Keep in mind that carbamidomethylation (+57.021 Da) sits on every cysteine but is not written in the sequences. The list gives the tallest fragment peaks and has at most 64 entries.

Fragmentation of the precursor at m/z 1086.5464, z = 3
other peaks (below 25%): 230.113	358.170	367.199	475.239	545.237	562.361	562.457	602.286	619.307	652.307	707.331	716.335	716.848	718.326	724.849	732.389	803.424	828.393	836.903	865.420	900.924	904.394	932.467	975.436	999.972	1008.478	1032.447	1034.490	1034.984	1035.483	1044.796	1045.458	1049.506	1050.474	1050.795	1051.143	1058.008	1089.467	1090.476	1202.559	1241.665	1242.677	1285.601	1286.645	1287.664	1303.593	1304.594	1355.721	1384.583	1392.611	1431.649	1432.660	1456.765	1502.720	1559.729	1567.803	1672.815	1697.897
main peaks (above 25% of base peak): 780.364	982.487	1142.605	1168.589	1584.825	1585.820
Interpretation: HTHVQDGEAGGITQQIGATNVPLEAINEQTK picked at isotope +1 (fairly high)
Modified residues: none; Molecular formula: C137H222N42O50; Intensity explained: 73%; Measured neutral mass: 3256.617 Da (M+1 peak)
Fragment annotation: 619.307: y5; 732.389: y6; 803.424: y7; 932.467: y8; 1142.605: y10; 1241.665: y11; 1355.721: y12; 1456.765: y13; 1584.825: y15; 1697.897: y16; 475.239: b4; 718.326: b6; 904.394: b8; 975.436: b9; 1032.447: b10; 1089.467: b11; 545.237: b11^2+; 1202.559: b12; 1303.593: b13; 652.307: b13^2+; 1431.649: b14; 716.335: b14^2+; 1559.729: b15; 780.364: b15^2+; 1672.815: b16; 836.903: b16^2+; 865.420: b17^2+; 900.924: b18^2+; 1008.478: b20^2+; 1058.008: b21^2+; 602.286: y5-NH3; 1567.803: y15-NH3; 1168.589: y23-NH3^2+; 1285.601: b13-H2O; 707.331: b14-H2O^2+; 828.393: b16-NH3^2+; 999.972: b20-NH3^2+; 1049.506: b21-NH3^2+; 230.113: int TQ; 358.170: int TQQ; 1090.476: b11 isotope; 1242.677: y11 isotope; 1304.594: b13 isotope; 1432.660: b14 isotope; 1585.820: y15 isotope

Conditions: The sample was taken from Homo sapiens. Experimental condition: strain: NB4; material: cells; medium: RPMI-1640; method: label-free nanoLC-MS/MS, Q Exactive, Top10 HCD. Proteolysis: trypsin. Fragmentation = HCD.